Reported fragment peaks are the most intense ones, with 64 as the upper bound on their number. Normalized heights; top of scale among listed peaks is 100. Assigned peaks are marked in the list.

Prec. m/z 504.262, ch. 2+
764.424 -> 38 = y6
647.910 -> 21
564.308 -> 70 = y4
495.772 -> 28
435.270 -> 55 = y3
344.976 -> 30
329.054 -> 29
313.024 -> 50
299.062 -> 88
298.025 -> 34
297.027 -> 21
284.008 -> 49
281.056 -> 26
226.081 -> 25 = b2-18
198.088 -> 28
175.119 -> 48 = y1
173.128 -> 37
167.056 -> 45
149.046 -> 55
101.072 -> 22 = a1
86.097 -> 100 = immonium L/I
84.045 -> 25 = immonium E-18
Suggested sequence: QDSIEFIR (0.99)
Modified residues: none; Theoretical neutral mass: 1006.5084 Da; Explained intensity: 42%; Cleavages seen: 4 of 7; Source protein: Pullulanase, type I (pulA, A0A0H2ZLE5); Location: 661-668; Organism: Streptococcus pneumoniae; Measured neutral mass: 1006.509 Da; Residues whose order the peaks leave open: Q1-D2, S3-I4, F6-I7

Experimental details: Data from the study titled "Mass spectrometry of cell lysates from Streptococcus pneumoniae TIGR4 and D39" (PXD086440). Species in the dataset: Streptococcus pneumoniae TIGR4 and Streptococcus pneumoniae D39. The proteins underwent trypsin digestion. These spectra were measured on Q Exactive HF.